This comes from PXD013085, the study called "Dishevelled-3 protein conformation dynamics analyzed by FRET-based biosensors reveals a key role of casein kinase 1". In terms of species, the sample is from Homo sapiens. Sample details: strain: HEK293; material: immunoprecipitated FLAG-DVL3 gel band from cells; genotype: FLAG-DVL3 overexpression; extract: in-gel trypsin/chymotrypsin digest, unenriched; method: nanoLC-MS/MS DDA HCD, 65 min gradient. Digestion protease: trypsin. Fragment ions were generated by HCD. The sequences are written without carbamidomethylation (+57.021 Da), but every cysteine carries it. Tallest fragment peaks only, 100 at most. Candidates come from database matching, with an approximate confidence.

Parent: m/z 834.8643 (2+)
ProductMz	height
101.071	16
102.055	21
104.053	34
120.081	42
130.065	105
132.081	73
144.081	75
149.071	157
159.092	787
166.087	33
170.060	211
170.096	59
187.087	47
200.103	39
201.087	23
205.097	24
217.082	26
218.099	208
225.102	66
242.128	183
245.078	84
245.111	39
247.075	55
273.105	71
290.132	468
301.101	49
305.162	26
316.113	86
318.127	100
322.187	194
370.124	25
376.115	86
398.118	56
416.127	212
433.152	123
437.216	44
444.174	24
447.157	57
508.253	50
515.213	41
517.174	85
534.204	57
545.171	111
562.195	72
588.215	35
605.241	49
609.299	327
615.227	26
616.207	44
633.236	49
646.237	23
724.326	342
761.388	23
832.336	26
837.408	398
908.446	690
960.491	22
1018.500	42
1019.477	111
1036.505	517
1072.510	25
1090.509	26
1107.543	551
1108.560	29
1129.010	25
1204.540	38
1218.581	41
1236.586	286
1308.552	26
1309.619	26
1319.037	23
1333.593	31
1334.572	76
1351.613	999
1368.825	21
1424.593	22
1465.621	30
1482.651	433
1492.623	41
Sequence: WMDEAQALDTADRF
Confidence in the match: strong
Not ruled out: none
PTMs: none | Formula: C72H105N19O25S | Monoisotopic mass: 1667.7250 Da | Precursor mass error: -6.5 ppm | Bonds covered: 13 of 13 | From protein: N-alpha-acetyltransferase 15, NatA auxiliary subunit (NAA15, Q9BXJ9) | Taxon: Homo sapiens | Precursor neutral mass: 1667.714 Da | Peptide ends: one end was not made by the enzyme
Interpreted peaks: 101.071 is imm Q; 102.055 is imm E; 104.053 is imm M; 120.081 is imm F; 159.092 is imm W; 166.087 is y1; 200.103 is internal-AQ; 201.087 is internal-EA; 217.082 is internal-DT; 245.078 is internal-DE; 247.075 is internal-MD; 290.132 is a2; 305.162 is y2-NH3; 316.113 is internal-DEA; 318.127 is b2; 322.187 is y2; 376.115 is internal-MDE; 433.152 is b3; 437.216 is y3; 444.174 is internal-DEAQ; 447.157 is internal-MDEA; 508.253 is y4; 534.204 is a4; 562.195 is b4; 605.241 is a5; 609.299 is y5; 615.227 is b5-H2O; 633.236 is b5; 724.326 is y6; 832.336 is b7; 837.408 is y7; 908.446 is y8; 1018.500 is y9-H2O; 1019.477 is y9-NH3; 1036.505 is y9; 1090.509 is y10-NH3; 1107.543 is y10; 1218.581 is y11-H2O; 1236.586 is y11; 1333.593 is y12-H2O; 1351.613 is y12; 1465.621 is y13-NH3; 1482.651 is y13